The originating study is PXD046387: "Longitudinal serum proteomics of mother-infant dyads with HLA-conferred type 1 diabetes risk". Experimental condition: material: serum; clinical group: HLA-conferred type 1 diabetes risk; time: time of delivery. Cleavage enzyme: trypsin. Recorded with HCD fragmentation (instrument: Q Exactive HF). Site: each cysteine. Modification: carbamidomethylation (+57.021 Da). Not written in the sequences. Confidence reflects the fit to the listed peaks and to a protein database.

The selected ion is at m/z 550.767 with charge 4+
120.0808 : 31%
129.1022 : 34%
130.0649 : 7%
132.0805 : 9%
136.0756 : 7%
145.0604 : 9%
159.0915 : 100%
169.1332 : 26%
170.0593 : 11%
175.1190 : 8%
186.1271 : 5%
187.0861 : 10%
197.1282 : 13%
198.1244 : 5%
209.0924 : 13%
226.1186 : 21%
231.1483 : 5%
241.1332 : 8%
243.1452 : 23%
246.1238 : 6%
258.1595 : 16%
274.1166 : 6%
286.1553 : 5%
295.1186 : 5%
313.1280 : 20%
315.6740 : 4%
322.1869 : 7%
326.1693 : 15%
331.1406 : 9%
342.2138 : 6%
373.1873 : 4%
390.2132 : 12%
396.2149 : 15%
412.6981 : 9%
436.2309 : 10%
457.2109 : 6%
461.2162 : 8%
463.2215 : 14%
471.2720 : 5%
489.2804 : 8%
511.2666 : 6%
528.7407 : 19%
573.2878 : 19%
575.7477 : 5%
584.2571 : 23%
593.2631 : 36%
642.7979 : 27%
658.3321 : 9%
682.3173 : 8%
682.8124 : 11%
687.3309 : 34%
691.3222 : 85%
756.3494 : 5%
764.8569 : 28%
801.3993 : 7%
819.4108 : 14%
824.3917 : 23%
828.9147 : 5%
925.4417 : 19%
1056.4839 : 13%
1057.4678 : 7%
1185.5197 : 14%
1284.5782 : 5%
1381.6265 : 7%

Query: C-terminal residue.
R, that is, arginine.

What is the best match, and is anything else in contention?
1. GSWVNKFPVEMTHNHNFR - 0.99

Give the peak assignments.
y1 = 175.1190 | y2 = 322.1869 | y3 = 436.2309 | y4 = 573.2878 | y5 = 687.3309 | y6 = 824.3917 | y6++ = 412.6981 | y7 = 925.4417 | y7++ = 463.2215 | y8 = 1056.4839 | y8++ = 528.7407 | y9 = 1185.5197 | y9++ = 593.2631 | y10 = 1284.5782 | y10++ = 642.7979 | y11 = 1381.6265 | y11++ = 691.3222 | y11+++ = 461.2162 | y12++ = 764.8569 | y13++ = 828.9147 | b2 = 145.0604 | b3 = 331.1406 | b7 = 819.4108 | y9-H2O++ = 584.2571 | y11-H2O++ = 682.3173 | y11-NH3++ = 682.8124 | y12-NH3++ = 756.3494 | b3-H2O = 313.1280 | b7-H2O = 801.3993 | internal PV-CO = 169.1332 | internal PV = 197.1282 | internal NK = 243.1452 | internal SW-CO = 246.1238 | internal WV-CO = 258.1595 | internal SW = 274.1166 | internal WV = 286.1553 | internal PVE = 326.1693 | internal VNK = 342.2138 | internal SWV = 373.1873 | internal NKF = 390.2132 | internal PVEM = 457.2109 | internal VNKF = 489.2804 | Imm-F = 120.0808 | Imm-W = 159.0915